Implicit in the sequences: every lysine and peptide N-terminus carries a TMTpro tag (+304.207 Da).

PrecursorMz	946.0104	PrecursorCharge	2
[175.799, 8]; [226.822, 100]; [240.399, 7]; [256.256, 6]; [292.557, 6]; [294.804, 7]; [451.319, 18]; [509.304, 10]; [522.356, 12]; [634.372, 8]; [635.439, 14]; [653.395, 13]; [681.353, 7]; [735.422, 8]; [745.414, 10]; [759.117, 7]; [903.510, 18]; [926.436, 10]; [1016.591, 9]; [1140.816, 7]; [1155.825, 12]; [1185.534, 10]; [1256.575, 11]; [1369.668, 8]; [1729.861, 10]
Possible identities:
#1 DFTEEMQALAK: 99%
Mods: only the fixed ones
Elemental formula: C71[13C]14H137N15[15N]4O26S
Calculated monoisotopic mass: 1890.0054 Da
Bond coverage: 5 of 10
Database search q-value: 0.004
Taxon: Bdellovibrio bacteriovorus
Annotated peaks:
451.32 y(1) +K
522.36 y(2) +A
635.44 y(3) +L
926.44 b(5)
1185.53 b(7) +MQ
1256.58 b(8) +A
1369.67 b(9) +L

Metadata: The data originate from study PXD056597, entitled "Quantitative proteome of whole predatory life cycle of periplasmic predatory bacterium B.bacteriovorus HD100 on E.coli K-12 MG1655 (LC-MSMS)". In terms of species, the sample is from Bdellovibrio bacteriovorus HD100. The sample: strain: HD100 and K-12 MG1655; material: cell pellet; genotype: wild type; medium: Ca/HEPES buffer. The peptides result from digestion with trypsin. The experiment used Orbitrap Fusion Lumos as its mass spectrometer.